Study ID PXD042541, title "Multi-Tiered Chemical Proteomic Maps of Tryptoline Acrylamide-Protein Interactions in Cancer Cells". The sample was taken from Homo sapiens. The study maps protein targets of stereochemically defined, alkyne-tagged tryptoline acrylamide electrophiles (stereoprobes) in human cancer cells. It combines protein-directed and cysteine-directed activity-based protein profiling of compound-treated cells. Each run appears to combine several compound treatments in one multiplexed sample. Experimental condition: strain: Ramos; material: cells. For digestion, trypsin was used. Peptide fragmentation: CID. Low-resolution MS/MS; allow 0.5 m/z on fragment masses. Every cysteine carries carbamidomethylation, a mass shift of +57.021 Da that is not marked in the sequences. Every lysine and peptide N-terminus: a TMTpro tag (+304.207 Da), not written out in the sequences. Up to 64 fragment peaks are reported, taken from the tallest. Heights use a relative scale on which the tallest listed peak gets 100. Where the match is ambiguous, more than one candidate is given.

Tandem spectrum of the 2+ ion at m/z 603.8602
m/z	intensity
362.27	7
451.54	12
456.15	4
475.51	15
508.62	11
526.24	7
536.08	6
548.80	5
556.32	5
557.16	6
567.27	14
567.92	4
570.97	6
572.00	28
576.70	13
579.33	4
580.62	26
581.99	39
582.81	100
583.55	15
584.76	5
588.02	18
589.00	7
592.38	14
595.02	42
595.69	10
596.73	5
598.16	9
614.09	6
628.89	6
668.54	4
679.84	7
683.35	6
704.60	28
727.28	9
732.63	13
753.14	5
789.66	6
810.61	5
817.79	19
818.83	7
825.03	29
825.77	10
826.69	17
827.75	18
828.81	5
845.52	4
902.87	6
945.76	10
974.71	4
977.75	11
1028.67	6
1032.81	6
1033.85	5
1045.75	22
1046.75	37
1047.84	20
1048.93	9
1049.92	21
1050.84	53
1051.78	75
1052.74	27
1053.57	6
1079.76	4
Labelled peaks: 732.63 -> y6; 475.51 -> b2; 576.70 -> b3; 704.60 -> b4; 817.79 -> b5; 945.76 -> b6; 1032.81 -> b7; 789.66 -> a5; 595.02 -> parent-H2O++; 818.83 -> b5 iso1
Sequence: GLTQIQSR
Confidence: 0.90
Bond coverage: 6 of 7 | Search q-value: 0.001 | Organism: Homo sapiens